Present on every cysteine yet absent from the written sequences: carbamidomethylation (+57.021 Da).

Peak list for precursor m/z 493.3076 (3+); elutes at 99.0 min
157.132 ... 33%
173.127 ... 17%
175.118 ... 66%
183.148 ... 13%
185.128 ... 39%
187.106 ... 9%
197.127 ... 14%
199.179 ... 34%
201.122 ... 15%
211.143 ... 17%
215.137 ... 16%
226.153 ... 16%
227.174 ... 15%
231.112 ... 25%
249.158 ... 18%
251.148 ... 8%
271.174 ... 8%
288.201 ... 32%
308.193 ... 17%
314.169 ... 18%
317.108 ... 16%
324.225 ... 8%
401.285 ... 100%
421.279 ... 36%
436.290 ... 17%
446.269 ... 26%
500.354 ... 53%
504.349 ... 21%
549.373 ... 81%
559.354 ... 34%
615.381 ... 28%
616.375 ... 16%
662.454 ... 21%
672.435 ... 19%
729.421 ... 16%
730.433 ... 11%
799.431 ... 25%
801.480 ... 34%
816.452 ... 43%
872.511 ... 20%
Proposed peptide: KPPLLISNDVILR - confident
Formula: C68H120N18O18
Calculated monoisotopic mass: 1476.9028 Da
Precursor mass error: -1.2 ppm
Matched intensity: 66%
Bond coverage: 10 of 12
Neutral mass: 1476.901 Da
Fragment annotation: y3 401.285 | b5 549.373 | y1 175.118 | y4 500.354 | y7 816.452 | int. PPLL 421.279 | int. LL-CO 199.179 | y2 288.201 | y5 615.381 | y7-NH3 799.431 | b6 662.454 | y5^2 308.193 | b4 436.290 | int. PL 211.143 | int. IS-CO 173.127 | y6 729.421 | int. SND 317.108 | b2 226.153 | int. LL 227.174 | int. IS 201.122 | int. PL-CO 183.148 | y2-NH3 271.174 | int. PLL 324.225

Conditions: The protein sample was treated with trypsin for digestion. The instrument in this experiment was Q Exactive.